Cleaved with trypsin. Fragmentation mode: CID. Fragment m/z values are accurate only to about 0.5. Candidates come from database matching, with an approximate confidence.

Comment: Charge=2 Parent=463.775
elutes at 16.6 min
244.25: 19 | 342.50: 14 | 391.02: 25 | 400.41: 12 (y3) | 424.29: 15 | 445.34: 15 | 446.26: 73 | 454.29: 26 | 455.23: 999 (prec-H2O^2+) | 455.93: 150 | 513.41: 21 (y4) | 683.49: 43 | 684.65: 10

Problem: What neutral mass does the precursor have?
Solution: That works out to 925.535 Da: (m/z − 1.00728) × 2.

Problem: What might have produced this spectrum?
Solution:
1. QDGLLRPK - 99%

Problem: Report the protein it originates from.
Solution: Carbonic anhydrase (CGI_10017509, K1QML6), residues 67 to 74; the same sequence is also encoded elsewhere (other genes: 2).

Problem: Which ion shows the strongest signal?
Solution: The annotation at m/z 455.23 is prec-H2O^2+, which stands for the whole peptide after loss of water.